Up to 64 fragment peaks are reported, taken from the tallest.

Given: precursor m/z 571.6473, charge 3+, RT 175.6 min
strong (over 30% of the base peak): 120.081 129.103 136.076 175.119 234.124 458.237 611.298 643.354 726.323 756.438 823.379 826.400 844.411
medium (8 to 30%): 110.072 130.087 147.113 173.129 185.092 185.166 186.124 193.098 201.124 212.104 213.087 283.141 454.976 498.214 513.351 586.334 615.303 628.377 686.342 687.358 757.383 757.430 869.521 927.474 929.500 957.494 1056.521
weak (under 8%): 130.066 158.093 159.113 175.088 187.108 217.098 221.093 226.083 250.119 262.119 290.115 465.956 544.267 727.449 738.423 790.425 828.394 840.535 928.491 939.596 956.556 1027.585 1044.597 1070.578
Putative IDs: {"(carb)-RLC(cam)AAAASILGKPADR": "99%"}
Explained intensity: 48%; Backbone bonds with an ion: 10 of 15; Observed mass: 1711.920 Da; Stretches of unproven order: R1-A4, P13-D15
Annotated peaks: y6 643.354, y4 458.237, y7 756.438, y1 175.119, b8 844.411, b8-18 826.400, b9 957.494, internal GK 186.124, b6 686.342, internal SI-28 173.129, b5 615.303, internal SI 201.124, b7 757.383, a9 929.500, y8 869.521, y5 586.334, y7-18 738.423, b10 1070.578, b4 544.267, y9 956.556, y10 1027.585, y1-17 158.093

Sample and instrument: Material from Homo sapiens was analysed. Recorded for this sample: strain: HEK293T; material: cells; method: Q Exactive, data-dependent MS/MS. The proteins had been digested by trypsin. The peptide ions were fragmented by HCD.